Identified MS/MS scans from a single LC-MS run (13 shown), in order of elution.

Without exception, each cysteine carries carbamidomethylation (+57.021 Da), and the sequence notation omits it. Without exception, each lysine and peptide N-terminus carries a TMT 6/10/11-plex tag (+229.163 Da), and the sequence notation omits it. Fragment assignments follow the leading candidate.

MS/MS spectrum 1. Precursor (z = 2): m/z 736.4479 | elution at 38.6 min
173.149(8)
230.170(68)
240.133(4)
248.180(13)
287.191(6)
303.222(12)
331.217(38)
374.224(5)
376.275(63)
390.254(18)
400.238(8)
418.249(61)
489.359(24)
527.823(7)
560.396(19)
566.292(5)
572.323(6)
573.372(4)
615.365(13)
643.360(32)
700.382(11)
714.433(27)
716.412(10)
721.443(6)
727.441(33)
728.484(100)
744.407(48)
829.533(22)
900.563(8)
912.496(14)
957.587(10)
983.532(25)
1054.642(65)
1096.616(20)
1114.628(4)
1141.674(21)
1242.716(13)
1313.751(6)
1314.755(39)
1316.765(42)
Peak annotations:
m/z 376.275: y1
m/z 489.359: y2
m/z 560.396: y3
m/z 728.484: y5
m/z 829.533: y6
m/z 900.563: y7
m/z 957.587: y8
m/z 1054.642: y9
m/z 527.823: y9++
m/z 1141.674: y10
m/z 331.217: b1
m/z 418.249: b2
m/z 572.323: b4
m/z 643.360: b5
m/z 744.407: b6
m/z 912.496: b8
m/z 983.532: b9
m/z 1096.616: b10
m/z 400.238: b2-H2O
m/z 303.222: a1
m/z 390.254: a2
m/z 615.365: a5
m/z 716.412: a6
m/z 727.441: precursor-H2O++
m/z 240.133: internal-PAA
m/z 230.170: cleaved tag
Peptide call: TSPGATPAAIK
Conf.: firm, 99%
Mods: only the fixed ones; Molecular formula: C60[13C]8H116N14[15N]2O19; Backbone bonds with an ion: 9 of 10; Neutral mass: 1470.881 Da

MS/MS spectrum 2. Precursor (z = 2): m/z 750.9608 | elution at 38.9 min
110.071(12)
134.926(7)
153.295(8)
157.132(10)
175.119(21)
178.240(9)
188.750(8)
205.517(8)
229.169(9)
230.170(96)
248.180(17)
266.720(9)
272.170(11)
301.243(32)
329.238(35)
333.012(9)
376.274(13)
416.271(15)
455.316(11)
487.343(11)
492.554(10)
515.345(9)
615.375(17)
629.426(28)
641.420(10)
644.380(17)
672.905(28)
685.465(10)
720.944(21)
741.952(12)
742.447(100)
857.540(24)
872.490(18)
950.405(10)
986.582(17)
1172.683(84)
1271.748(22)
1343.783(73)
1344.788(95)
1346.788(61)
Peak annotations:
m/z 175.119: y1
m/z 272.170: y2
m/z 629.426: y3
m/z 857.540: y5
m/z 986.582: y6
m/z 1172.683: y8
m/z 329.238: b1
m/z 416.271: b2
m/z 644.380: b4
m/z 872.490: b6
m/z 615.375: b7++
m/z 301.243: a1
m/z 487.343: a3
m/z 741.952: precursor-H2O++
m/z 742.447: precursor-NH3++
m/z 455.316: internal-KP
m/z 230.170: cleaved tag
Peptide call: VSVEVEKPR
Conf.: firm, 99%
Mods: only the fixed ones; Molecular formula: C61[13C]8H119N15[15N]2O19; Backbone bonds with an ion: 7 of 8; Neutral mass: 1499.907 Da

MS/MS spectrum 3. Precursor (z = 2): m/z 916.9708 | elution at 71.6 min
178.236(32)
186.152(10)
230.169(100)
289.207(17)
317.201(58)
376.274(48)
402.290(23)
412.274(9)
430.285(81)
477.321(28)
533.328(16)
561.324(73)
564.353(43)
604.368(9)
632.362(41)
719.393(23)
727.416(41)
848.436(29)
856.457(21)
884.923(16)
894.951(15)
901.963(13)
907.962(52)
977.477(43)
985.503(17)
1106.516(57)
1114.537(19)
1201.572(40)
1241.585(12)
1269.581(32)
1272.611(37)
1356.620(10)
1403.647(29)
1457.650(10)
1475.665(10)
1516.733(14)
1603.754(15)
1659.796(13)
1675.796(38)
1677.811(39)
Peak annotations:
m/z 376.274: y1
m/z 477.321: y2
m/z 564.353: y3
m/z 727.416: y4
m/z 856.457: y5
m/z 985.503: y6
m/z 1114.537: y7
m/z 1201.572: y8
m/z 1272.611: y9
m/z 1403.647: y10
m/z 1516.733: y11
m/z 317.201: b1
m/z 430.285: b2
m/z 561.324: b3
m/z 632.362: b4
m/z 719.393: b5
m/z 848.436: b6
m/z 977.477: b7
m/z 1106.516: b8
m/z 1269.581: b9
m/z 1356.620: b10
m/z 1457.650: b11
m/z 412.274: b2-H2O
m/z 289.207: a1
m/z 402.290: a2
m/z 533.328: a3
m/z 604.368: a4
m/z 1241.585: a9
m/z 907.962: precursor-H2O++
m/z 230.169: cleaved tag
Peptide call: SLMASEEEYSTK
Conf.: firm, 99%
Mods: only the fixed ones; Molecular formula: C73[13C]8H131N15[15N]2O28S; Backbone bonds with an ion: 11 of 11; Neutral mass: 1831.927 Da

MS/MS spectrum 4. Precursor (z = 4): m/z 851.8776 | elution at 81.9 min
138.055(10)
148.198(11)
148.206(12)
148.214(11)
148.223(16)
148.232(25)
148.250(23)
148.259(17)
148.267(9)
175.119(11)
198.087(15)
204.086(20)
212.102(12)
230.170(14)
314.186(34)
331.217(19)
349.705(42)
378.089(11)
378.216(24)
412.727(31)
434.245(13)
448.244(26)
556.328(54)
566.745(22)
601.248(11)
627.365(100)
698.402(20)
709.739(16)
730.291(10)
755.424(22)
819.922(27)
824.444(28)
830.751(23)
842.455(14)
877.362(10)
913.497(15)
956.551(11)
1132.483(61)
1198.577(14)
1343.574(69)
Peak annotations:
m/z 175.119: y1
m/z 601.248: y4
m/z 730.291: y5
m/z 877.362: y6
m/z 1132.483: y9
m/z 566.745: y9++
m/z 1343.574: y11
m/z 331.217: b1
m/z 556.328: b4
m/z 627.365: b5
m/z 698.402: b6
m/z 755.424: b7
m/z 842.455: b8
m/z 913.497: b9
m/z 824.444: b8-H2O
m/z 212.102: internal-PN
m/z 378.089: internal-CGC
m/z 230.170: cleaved tag
Peptide call: TPGAAAGSAAGTADDGACGCLPNPGTFEECHR
Conf.: good, 90%
Mods: only the fixed ones; Molecular formula: C135[13C]4H215N42[15N]O51S3; Backbone bonds with an ion: 13 of 31; Neutral mass: 3403.481 Da

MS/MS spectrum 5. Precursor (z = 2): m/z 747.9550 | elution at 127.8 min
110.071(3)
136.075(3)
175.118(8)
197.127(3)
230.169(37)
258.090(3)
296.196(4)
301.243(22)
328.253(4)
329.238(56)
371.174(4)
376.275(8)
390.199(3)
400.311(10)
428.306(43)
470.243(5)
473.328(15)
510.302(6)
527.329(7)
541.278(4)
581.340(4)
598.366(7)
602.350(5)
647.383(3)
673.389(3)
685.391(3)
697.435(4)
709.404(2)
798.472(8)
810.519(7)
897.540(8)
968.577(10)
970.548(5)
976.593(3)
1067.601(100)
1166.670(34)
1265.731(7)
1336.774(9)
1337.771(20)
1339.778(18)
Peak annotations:
m/z 175.118: y1
m/z 527.329: y5
m/z 598.366: y6
m/z 697.435: y7
m/z 810.519: y8
m/z 970.548: y9
m/z 1067.601: y10
m/z 1166.670: y11
m/z 329.238: b1
m/z 428.306: b2
m/z 685.391: b4
m/z 798.472: b5
m/z 897.540: b6
m/z 968.577: b7
m/z 510.302: y5-NH3
m/z 581.340: y6-NH3
m/z 301.243: a1
m/z 400.311: a2
m/z 197.127: internal-VP
m/z 258.090: internal-PC
m/z 296.196: internal-PVV
m/z 371.174: internal-PCL
m/z 470.243: internal-VPCL
m/z 541.278: internal-PCLVA
m/z 230.169: cleaved tag
Peptide call: VVPCLVAPVVGR
Conf.: firm, 99%
Mods: only the fixed ones; Molecular formula: C65[13C]4H120N17[15N]O16S; Backbone bonds with an ion: 8 of 11; Neutral mass: 1493.895 Da

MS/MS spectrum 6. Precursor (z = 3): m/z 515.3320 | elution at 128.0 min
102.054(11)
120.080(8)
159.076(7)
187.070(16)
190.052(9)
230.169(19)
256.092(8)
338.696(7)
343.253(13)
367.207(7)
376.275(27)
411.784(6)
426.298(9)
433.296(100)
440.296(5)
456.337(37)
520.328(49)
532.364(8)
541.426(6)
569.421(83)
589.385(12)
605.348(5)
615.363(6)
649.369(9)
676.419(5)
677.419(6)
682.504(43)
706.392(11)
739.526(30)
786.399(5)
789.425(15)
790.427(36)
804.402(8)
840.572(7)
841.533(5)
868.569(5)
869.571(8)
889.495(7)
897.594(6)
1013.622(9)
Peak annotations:
m/z 376.275: y1
m/z 433.296: y2
m/z 532.364: y3
m/z 589.385: y4
m/z 676.419: y5
m/z 343.253: b1
m/z 456.337: b2
m/z 569.421: b3
m/z 682.504: b4
m/z 739.526: b5
m/z 868.569: b6
m/z 541.426: a3
m/z 840.572: a6
m/z 159.076: internal-GE-CO
m/z 187.070: internal-GE
m/z 102.054: immonium E
m/z 230.169: cleaved tag
Peptide call: ILIIGESGVGK
Conf.: firm, 99%
Mods: only the fixed ones; Molecular formula: C65[13C]8H128N14[15N]2O19; Backbone bonds with an ion: 10 of 10; Neutral mass: 1542.974 Da

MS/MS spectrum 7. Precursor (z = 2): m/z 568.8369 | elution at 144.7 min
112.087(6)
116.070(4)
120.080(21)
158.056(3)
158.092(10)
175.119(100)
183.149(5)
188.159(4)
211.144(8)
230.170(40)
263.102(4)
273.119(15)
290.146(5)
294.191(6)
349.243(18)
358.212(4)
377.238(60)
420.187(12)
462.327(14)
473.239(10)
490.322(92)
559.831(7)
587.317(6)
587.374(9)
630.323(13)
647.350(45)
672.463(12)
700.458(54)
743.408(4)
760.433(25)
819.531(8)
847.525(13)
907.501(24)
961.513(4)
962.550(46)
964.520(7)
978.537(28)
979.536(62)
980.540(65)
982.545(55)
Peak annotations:
m/z 175.119: y1
m/z 290.146: y2
m/z 647.350: y5
m/z 760.433: y6
m/z 377.238: b1
m/z 490.322: b2
m/z 587.374: b3
m/z 700.458: b4
m/z 847.525: b5
m/z 962.550: b6
m/z 158.092: y1-NH3
m/z 273.119: y2-NH3
m/z 420.187: y3-NH3
m/z 630.323: y5-NH3
m/z 743.408: y6-NH3
m/z 349.243: a1
m/z 462.327: a2
m/z 672.463: a4
m/z 819.531: a5
m/z 559.831: precursor-H2O++
m/z 183.149: internal-LP-CO
m/z 211.144: internal-LP
m/z 263.102: internal-FD
m/z 358.212: internal-PLF
m/z 473.239: internal-PLFD
m/z 112.087: immonium R-NH3
m/z 120.080: immonium F
m/z 230.170: cleaved tag
Peptide call: FLPLFDR
Conf.: firm, 99%
Mods: only the fixed ones; Molecular formula: C53[13C]4H86N11[15N]O12; Backbone bonds with an ion: 6 of 6; Neutral mass: 1135.659 Da

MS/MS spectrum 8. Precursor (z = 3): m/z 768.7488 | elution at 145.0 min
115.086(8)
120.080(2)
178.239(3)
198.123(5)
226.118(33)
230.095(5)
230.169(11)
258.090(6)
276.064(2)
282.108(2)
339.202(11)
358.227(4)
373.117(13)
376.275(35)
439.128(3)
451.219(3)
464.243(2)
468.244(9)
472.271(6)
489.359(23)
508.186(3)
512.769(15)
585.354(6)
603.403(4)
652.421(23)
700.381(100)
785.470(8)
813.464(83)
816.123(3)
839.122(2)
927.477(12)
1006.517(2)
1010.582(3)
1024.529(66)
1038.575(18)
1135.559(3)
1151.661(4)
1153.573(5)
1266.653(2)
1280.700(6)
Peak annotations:
m/z 376.275: y1
m/z 489.359: y2
m/z 652.421: y3
m/z 927.477: y5
m/z 464.243: y5++
m/z 1024.529: y6
m/z 512.769: y6++
m/z 1153.573: y7
m/z 1266.653: y8
m/z 358.227: b1
m/z 472.271: b2
m/z 585.354: b3
m/z 700.381: b4
m/z 813.464: b5
m/z 1038.575: b7
m/z 1151.661: b8
m/z 1280.700: b9
m/z 1006.517: y6-H2O
m/z 1135.559: y7-H2O
m/z 785.470: a5
m/z 1010.582: a7
m/z 198.123: internal-PQ-CO
m/z 226.118: internal-PQ
m/z 230.095: internal-PC-CO
m/z 258.090: internal-PC
m/z 276.064: internal-CD
m/z 339.202: internal-IPQ
m/z 373.117: internal-PCD
m/z 439.128: internal-CDY
m/z 468.244: internal-PQLE
m/z 230.169: cleaved tag
Peptide call: QNLDIPQLEPCDYLK
Conf.: firm, 99%
Mods: only the fixed ones; Molecular formula: C97[13C]8H168N22[15N]2O31S; Backbone bonds with an ion: 12 of 14; Neutral mass: 2303.225 Da

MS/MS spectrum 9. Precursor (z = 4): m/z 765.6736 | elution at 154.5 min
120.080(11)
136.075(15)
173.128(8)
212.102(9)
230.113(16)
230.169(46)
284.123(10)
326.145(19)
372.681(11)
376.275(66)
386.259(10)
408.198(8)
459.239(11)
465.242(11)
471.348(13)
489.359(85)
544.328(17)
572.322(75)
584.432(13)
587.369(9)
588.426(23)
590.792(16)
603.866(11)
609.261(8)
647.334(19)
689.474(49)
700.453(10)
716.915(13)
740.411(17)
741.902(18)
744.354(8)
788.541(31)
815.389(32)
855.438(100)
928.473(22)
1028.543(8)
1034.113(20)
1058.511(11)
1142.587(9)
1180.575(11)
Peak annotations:
m/z 376.275: y1
m/z 489.359: y2
m/z 588.426: y3
m/z 689.474: y4
m/z 788.541: y5
m/z 459.239: b3
m/z 572.322: b4
m/z 740.411: b6
m/z 855.438: b7
m/z 1180.575: b10
m/z 471.348: y2-H2O
m/z 386.259: y5-NH3++
m/z 544.328: a4
m/z 212.102: internal-PN
m/z 230.113: internal-TGA
m/z 284.123: internal-PAD
m/z 326.145: internal-PNN
m/z 609.261: internal-PADPNN
m/z 136.075: immonium Y
m/z 230.169: cleaved tag
Peptide call: DGGIPADPNNIYLSTGASDAIVTVLK
Conf.: good, 90%
Mods: only the fixed ones; Molecular formula: C130[13C]8H225N31[15N]2O44; Backbone bonds with an ion: 10 of 25; Neutral mass: 3058.665 Da

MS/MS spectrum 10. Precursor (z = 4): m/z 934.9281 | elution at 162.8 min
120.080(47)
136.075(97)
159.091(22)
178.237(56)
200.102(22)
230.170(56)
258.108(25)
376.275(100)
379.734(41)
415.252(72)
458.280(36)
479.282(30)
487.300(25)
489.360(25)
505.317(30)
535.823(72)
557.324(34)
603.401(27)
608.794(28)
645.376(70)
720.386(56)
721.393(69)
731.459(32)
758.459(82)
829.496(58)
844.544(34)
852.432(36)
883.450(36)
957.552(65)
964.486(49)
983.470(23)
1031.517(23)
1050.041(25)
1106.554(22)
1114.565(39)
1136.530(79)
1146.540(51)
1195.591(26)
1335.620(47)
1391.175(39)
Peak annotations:
m/z 376.275: y1
m/z 505.317: y2
m/z 721.393: y4
m/z 852.432: y5
m/z 983.470: y6
m/z 1146.540: y7
m/z 557.324: b3
m/z 720.386: b4
m/z 883.450: b5
m/z 258.108: internal-DAA
m/z 120.080: immonium F
m/z 136.075: immonium Y
m/z 159.091: immonium W
m/z 230.170: cleaved tag
Peptide call: AQQYYFDAAEAEAWMSEQELYMMSEEK
Conf.: good, 90%
Mods: only the fixed ones; Molecular formula: C160[13C]8H244N34[15N]2O54S3; Backbone bonds with an ion: 9 of 26; Neutral mass: 3735.683 Da

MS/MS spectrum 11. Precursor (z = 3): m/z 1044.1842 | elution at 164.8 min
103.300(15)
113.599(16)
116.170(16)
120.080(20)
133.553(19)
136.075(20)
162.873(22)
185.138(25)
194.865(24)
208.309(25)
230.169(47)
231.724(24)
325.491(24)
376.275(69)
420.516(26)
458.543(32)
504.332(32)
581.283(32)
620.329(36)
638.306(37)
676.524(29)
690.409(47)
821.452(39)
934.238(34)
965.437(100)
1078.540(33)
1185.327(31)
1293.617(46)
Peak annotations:
m/z 376.275: y1
m/z 504.332: y2
m/z 690.409: y3
m/z 821.452: y4
m/z 620.329: b3
m/z 965.437: b6
m/z 1078.540: b7
m/z 1293.617: b9
m/z 120.080: immonium F
m/z 230.169: cleaved tag
Peptide call: FQDSEEITNIELADAFEQMWQK
Conf.: good, 90%
Mods: only the fixed ones; Molecular formula: C134[13C]8H214N30[15N]2O45S; Backbone bonds with an ion: 8 of 21; Neutral mass: 3129.531 Da

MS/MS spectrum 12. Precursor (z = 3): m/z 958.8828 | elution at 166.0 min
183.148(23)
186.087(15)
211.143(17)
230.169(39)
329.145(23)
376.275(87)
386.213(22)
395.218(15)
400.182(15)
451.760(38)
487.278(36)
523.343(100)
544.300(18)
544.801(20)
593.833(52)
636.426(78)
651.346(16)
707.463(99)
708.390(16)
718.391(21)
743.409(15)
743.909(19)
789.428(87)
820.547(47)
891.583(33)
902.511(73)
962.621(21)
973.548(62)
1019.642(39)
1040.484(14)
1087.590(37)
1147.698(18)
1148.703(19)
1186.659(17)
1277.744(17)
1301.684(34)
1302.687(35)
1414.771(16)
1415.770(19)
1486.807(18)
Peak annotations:
m/z 376.275: y1
m/z 523.343: y2
m/z 636.426: y3
m/z 707.463: y4
m/z 820.547: y5
m/z 891.583: y6
m/z 962.621: y7
m/z 1019.642: y8
m/z 1147.698: y9
m/z 718.391: b5
m/z 789.428: b6
m/z 902.511: b7
m/z 973.548: b8
m/z 1087.590: b9
m/z 1186.659: b10
m/z 1301.684: b11
m/z 1414.771: b12
m/z 186.087: internal-AN
m/z 329.145: internal-NVD
m/z 400.182: internal-ANVD
m/z 230.169: cleaved tag
m/z 1148.703: y9 13C
m/z 1302.687: b11 13C
m/z 1415.770: b12 13C
Peptide call: VNTSSALANVDLALEQGAALALFK
Conf.: firm, 99%
Mods: only the fixed ones; Molecular formula: C123[13C]8H218N30[15N]2O39; Backbone bonds with an ion: 17 of 23; Neutral mass: 2873.627 Da

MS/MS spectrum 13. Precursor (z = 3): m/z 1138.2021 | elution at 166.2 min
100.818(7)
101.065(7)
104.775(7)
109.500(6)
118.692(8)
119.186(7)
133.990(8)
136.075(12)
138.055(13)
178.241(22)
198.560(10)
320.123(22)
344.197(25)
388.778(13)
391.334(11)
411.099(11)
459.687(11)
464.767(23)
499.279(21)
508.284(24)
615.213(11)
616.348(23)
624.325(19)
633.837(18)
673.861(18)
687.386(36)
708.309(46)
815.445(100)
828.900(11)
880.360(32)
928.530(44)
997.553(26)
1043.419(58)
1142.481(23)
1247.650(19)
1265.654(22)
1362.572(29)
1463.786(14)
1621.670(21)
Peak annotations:
m/z 708.309: y6
m/z 880.360: y8
m/z 1043.419: y9
m/z 1142.481: y10
m/z 1362.572: y12
m/z 1621.670: y14
m/z 616.348: b4
m/z 687.386: b5
m/z 815.445: b6
m/z 928.530: b7
m/z 1265.654: b10
m/z 1463.786: b12
m/z 997.553: b8-H2O
m/z 1247.650: b10-H2O
m/z 136.075: immonium Y
Peptide call: ALSDAQISYSVVEQACVGYVYGDSTCGQR
Conf.: good, 90%
Mods: only the fixed ones; Molecular formula: C142[13C]4H227N38[15N]O51S2; Backbone bonds with an ion: 12 of 28; Neutral mass: 3411.584 Da

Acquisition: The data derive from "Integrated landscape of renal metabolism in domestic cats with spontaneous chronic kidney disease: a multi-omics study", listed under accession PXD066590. Origin (species): Felis catus. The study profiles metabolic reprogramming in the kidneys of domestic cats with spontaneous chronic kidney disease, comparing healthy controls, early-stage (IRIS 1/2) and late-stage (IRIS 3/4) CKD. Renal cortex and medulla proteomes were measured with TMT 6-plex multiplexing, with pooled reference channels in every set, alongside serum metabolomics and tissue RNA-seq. Conditions of this sample: material: kidney cortex. Proteins were proteolysed with trypsin. What were the spectra measured on? Orbitrap Fusion Lumos.